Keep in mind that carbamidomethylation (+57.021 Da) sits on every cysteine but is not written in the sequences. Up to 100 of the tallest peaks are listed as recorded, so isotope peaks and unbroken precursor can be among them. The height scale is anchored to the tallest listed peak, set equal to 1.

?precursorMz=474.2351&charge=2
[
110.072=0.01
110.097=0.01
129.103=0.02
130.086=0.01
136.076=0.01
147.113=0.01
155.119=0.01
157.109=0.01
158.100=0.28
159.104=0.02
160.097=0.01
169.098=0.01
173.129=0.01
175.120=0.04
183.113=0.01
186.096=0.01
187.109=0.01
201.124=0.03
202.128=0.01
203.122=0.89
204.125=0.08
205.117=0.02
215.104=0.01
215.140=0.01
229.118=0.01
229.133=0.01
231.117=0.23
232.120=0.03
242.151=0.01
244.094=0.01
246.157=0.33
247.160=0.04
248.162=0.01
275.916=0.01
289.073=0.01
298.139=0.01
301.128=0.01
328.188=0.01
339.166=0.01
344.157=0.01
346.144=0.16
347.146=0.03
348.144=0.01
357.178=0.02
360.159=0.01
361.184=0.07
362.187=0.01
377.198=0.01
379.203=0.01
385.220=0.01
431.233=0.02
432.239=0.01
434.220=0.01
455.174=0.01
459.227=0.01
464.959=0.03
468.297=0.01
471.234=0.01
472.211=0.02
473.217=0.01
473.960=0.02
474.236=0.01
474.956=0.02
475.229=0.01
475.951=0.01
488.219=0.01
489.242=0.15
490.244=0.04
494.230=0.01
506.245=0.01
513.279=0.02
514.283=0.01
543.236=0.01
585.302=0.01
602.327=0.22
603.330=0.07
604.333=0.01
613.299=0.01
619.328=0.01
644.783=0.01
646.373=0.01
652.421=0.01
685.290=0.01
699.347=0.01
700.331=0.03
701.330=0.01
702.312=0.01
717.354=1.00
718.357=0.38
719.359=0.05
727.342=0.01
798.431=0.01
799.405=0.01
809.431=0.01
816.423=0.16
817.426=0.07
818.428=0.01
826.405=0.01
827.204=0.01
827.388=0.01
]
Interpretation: MVDLQDAR
Certainty: 99%
Modified residues: none
Molecular formula: C38H66N12O14S
Matched intensity: 87%
Bond coverage: 7 of 7
Protein match: Disabled homolog 2-interacting protein (DAB2IP, Q5VWQ8)
Residues: 748-755
Taxon: Homo sapiens
Measured neutral mass: 946.456 Da
Order not shown by the fragments: none
Ions assigned: 157.11 y1-H2O; 175.12 y1; 187.11 internal VD-CO; 201.12 internal DL-CO; 202.13 internal DL-CO 13C; 203.12 a2; 204.13 a2 13C; 215.10 internal VD; 229.12 internal DL; 229.13 y2-NH3; 231.12 b2; 232.12 b2 13C; 242.15 internal LQ; 244.09 internal QD; 246.16 y2; 247.16 y2 13C; 248.16 y2 13C2; 328.19 internal VDL; 344.16 y3-NH3; 346.14 b3; 347.15 b3 13C; 357.18 internal DLQ; 361.18 y3; 362.19 y3 13C; 431.23 a4; 432.24 a4 13C; 459.23 b4; 471.23 y4-H2O; 474.24 p^2+; 489.24 y4; 490.24 y4 13C; 585.30 y5-NH3; 602.33 y5; 603.33 y5 13C; 604.33 y5 13C2; 685.29 b6-NH3; 699.35 y6-H2O; 700.33 y6-NH3; 701.33 y6-NH3 13C; 702.31 b6; 717.35 y6; 718.36 y6 13C; 719.36 y6 13C2; 816.42 y7; 817.43 y7 13C; 818.43 y7 13C2

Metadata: In terms of species, the sample is from Homo sapiens. Frag. method: HCD.